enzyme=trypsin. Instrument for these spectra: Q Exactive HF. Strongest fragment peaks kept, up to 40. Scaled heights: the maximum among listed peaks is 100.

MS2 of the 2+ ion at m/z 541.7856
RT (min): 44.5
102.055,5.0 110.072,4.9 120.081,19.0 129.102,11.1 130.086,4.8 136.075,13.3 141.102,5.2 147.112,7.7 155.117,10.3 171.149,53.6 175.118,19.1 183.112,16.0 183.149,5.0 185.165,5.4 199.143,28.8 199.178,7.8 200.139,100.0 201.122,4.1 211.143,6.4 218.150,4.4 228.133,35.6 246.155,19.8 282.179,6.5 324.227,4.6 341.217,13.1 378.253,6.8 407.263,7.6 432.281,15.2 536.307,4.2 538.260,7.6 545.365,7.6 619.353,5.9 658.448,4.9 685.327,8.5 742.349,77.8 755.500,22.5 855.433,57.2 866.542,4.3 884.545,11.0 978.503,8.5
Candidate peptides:
1. NLIGFYEAR | 99%
Chemical formula: C50H75N13O14 | Monoisotopic mass: 1081.5556 Da | Precursor mass error: +0.9 ppm | Share of listed intensity explained: 57% | Observed mass: 1081.557 Da | Order not shown by the fragments: N1-L2, Y6-E7
Peak labels: 175.118 is y1; 246.155 is y2; 538.260 is y4; 685.327 is y5; 742.349 is y6; 855.433 is y7; 228.133 is b2; 341.217 is b3; 200.139 is a2; 102.055 is immonium E; 120.081 is immonium F; 136.075 is immonium Y
Likely also present: VVEPLITLAK, charge 2, m/z 541.84; its peaks: 147.112 is y1; 199.143 is b2; 218.150 is y2; 432.281 is y4; 545.365 is y5; 658.448 is y6; 755.500 is y7; 884.545 is y8